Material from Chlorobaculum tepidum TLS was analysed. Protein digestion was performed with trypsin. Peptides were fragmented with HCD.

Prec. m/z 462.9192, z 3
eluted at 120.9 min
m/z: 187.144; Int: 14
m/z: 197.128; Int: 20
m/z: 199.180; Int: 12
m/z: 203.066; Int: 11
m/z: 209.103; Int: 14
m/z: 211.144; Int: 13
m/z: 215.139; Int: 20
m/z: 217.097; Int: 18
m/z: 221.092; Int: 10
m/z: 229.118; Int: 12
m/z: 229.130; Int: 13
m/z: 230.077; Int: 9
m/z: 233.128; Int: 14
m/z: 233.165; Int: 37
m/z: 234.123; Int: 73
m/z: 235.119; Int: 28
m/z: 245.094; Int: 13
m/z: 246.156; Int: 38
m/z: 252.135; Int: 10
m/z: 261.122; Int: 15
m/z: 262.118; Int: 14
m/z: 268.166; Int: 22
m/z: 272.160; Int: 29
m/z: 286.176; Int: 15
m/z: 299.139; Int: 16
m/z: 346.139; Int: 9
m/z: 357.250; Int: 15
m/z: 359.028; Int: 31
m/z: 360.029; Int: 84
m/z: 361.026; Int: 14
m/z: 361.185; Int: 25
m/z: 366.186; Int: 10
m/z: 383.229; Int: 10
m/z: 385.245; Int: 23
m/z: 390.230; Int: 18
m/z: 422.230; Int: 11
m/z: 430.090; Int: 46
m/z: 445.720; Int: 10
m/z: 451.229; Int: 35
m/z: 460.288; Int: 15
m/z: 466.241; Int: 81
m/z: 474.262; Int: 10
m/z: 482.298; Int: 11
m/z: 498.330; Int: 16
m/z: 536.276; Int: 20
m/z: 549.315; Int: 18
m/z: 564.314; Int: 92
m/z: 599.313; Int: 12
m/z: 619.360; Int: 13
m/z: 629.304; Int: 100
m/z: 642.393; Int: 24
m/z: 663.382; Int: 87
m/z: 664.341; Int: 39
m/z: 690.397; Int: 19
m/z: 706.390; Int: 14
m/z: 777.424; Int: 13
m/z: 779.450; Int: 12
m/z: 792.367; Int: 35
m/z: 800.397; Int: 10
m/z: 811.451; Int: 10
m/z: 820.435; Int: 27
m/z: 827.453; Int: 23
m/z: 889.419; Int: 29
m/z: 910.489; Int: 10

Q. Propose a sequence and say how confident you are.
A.
* ITAVLPYYGYAR, probability 0.99

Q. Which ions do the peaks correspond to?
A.
- a2+, 187.144
- b2-H2O+, 197.128
- b2+, 215.139
- y2-NH3+, 229.130
- y2+, 246.156
- b3-H2O+, 268.166
- internal TAV, 272.160
- b3+, 286.176
- a4+, 357.250
- b4+, 385.245
- y4+, 466.241
- b5+, 498.330
- y5+, 629.304
- y6+, 792.367
- y7+, 889.419
Probably co-isolated: NFVLFER (2+), giving b2+ 262.118, b3+ 361.185, y3+ 451.229, y4+ 564.314, y5+ 663.382